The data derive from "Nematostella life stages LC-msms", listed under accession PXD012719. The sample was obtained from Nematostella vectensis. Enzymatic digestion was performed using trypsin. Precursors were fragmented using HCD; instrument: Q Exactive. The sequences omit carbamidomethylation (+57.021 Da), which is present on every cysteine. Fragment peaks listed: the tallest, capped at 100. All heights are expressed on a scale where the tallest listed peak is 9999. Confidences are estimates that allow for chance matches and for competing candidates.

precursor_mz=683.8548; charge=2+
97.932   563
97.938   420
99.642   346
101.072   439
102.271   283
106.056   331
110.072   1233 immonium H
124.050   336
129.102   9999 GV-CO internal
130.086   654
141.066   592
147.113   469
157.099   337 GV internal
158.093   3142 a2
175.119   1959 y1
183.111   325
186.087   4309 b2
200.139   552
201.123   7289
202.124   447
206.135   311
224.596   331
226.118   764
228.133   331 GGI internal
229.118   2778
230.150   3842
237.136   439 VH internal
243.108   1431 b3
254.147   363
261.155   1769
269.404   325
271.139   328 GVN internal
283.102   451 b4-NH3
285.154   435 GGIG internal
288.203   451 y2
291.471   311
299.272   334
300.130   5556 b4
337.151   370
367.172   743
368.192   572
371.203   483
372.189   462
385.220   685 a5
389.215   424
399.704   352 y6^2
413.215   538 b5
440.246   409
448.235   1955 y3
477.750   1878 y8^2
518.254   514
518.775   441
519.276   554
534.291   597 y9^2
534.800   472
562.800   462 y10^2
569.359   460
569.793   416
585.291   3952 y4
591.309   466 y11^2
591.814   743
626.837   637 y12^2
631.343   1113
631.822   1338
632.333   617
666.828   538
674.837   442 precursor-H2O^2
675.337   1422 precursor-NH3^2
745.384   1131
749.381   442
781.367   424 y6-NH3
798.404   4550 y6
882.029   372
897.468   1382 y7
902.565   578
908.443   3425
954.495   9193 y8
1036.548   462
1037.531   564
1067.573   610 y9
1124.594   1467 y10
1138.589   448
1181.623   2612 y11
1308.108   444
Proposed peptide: NAGGIGVNVHCIR (99%)
Modifications: only the fixed ones; Calculated mass: 1365.6936 Da; Error: +1.1 ppm; Backbone bonds with an ion: 11 of 12; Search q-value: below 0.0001; Protein match: Ribonucleoside-diphosphate reductase (NEMVEDRAFT_v1g158066, A7RFW8); Residues: 254-266; Species: Nematostella vectensis; Observed mass: 1365.695 Da